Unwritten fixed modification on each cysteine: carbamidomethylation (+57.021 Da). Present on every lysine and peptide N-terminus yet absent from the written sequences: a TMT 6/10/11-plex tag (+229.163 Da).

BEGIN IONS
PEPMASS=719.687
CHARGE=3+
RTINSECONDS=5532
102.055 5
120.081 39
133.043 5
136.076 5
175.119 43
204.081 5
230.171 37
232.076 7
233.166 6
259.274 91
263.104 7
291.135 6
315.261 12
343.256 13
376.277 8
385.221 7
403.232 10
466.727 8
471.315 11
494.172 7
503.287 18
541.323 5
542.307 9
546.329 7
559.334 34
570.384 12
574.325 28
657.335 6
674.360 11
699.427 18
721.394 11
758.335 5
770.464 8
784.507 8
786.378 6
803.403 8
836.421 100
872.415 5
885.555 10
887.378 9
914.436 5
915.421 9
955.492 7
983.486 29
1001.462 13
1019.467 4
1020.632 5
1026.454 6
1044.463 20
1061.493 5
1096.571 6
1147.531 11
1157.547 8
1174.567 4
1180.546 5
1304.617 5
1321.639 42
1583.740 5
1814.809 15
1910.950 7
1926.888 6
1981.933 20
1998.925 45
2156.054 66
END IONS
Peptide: LCAFDFIEEEDRLDR
Conf.: very high, 99%
Modifications: only the fixed ones; Molecular formula: C91[13C]4H146N23[15N]O31S; Calculated mass: 2156.0411 Da; Intensity explained: 61%; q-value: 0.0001; Source protein: Surfactin synthase subunit 3 (srfAC, Q08787); Position in protein: 1086-1100; Observed mass: 2156.039 Da
What each peak is: 175.12 -> y1 | 403.23 -> y3 | 559.33 -> y4 | 674.36 -> y5 | 803.40 -> y6 | 466.73 -> y7 2+ | 1061.49 -> y8 | 1174.57 -> y9 | 1321.64 -> y10 | 1583.74 -> y12 | 1814.81 -> y14 | 343.26 -> b1 | 503.29 -> b2 | 574.33 -> b3 | 721.39 -> b4 | 836.42 -> b5 | 983.49 -> b6 | 1096.57 -> b7 | 385.22 -> y3-H2O | 541.32 -> y4-H2O | 542.31 -> y4-NH3 | 657.34 -> y5-NH3 | 786.38 -> y6-NH3 | 914.44 -> y7-H2O | 915.42 -> y7-NH3 | 1044.46 -> y8-NH3 | 1157.55 -> y9-NH3 | 1304.62 -> y10-NH3 | 315.26 -> a1 | 546.33 -> a3 | 955.49 -> a6 | 204.08 -> int(CA-CO) | 232.08 -> int(CA) | 263.10 -> int(FD) | 494.17 -> int(CAFD) | 102.06 -> imm(E) | 120.08 -> imm(F) | 133.04 -> imm(C(cam)) | 230.17 -> tag ion
Apparently also in the isolation window: VAAVEAEGDAQTGINIVLR, 3+, precursor 719.07. Ions: 471.32 -> b3 | 570.38 -> b4 | 699.43 -> b5 | 770.46 -> b6 | 784.51 -> y7 | 885.56 -> y8

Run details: organism=Bacillus subtilis PY79. Experimental condition: strain: PY79; material: mature spores; extract: high pH reversed-phase peptide fraction; fraction: 3. Proteins were cut into peptides with trypsin. MS instrument: Orbitrap Fusion.